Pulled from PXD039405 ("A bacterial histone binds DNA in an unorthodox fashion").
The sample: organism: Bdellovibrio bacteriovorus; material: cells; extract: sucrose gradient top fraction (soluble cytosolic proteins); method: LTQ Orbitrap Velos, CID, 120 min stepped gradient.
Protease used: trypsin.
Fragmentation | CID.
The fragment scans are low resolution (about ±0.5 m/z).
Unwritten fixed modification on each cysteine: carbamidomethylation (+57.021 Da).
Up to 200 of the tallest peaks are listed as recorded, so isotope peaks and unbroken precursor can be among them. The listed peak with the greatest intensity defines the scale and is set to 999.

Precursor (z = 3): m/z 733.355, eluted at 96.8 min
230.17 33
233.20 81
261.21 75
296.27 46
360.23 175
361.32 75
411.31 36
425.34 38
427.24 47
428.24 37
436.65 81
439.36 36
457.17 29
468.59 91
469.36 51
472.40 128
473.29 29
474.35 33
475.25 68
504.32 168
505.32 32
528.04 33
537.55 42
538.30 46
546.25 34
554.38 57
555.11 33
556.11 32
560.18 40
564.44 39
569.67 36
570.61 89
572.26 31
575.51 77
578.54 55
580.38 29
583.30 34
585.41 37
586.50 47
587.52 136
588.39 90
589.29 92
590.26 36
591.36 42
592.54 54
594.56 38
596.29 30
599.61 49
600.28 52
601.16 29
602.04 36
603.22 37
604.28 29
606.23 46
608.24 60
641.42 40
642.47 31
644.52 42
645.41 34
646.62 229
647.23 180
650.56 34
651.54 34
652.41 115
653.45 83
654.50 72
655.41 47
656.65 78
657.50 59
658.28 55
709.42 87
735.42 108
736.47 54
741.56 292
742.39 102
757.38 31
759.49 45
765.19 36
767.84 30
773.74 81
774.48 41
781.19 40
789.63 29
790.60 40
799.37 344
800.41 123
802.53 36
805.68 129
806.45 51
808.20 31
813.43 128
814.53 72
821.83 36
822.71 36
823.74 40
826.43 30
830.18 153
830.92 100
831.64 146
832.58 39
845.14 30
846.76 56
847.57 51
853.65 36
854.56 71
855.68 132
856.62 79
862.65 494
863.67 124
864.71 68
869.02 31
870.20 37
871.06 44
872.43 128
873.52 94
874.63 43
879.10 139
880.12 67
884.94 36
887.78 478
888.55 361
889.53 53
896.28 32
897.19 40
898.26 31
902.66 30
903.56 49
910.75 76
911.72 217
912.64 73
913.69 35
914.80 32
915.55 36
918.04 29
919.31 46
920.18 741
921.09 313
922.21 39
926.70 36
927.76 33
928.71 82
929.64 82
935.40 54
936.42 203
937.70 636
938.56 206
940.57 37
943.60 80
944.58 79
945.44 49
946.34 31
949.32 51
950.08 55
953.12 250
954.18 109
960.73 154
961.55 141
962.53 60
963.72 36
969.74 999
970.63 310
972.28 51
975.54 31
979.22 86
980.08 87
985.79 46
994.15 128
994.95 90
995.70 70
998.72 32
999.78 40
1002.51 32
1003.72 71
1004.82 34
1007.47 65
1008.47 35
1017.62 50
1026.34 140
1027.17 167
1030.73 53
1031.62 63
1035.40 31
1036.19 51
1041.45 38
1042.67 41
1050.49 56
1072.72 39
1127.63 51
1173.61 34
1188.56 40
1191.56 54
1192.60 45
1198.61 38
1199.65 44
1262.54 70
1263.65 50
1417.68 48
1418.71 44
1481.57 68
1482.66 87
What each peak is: 233.20: a2 | 261.21: b2 | 360.23: b3 | 475.25: b4 | 504.32: y8^2 | 538.30: y4 | 587.52: b10-H2O^2 | 589.29: b5 | 590.26: b5+i | 652.41: y5 | 741.56: y12^2 | 773.74: b13^2 | 799.37: y6 | 800.41: y6+i | 805.68: y13^2 | 830.92: b14^2 | 862.65: y14^2 | 887.78: b15^2 | 920.18: y15^2 | 936.42: y7 | 953.12: b16^2 | 969.74: y16^2 | 1007.47: y8 | 1008.47: y8+i | 1026.34: y17^2 or b17^2 | 1191.56: b10 | 1192.60: b10+i | 1262.54: b11 | 1263.65: b11+i
Match: M[+15.9949]LVDNKPFTEAHFNLMM[+15.9949]K
Confidence: 55%
Competing matches: M[+15.9949]LVDNKPFTEAHFNLM[+15.9949]MK (confidence 45%)
From protein: Uncharacterized protein (B9G79_15205, A0A1Z3NBF5)
Taxon: Bdellovibrio bacteriovorus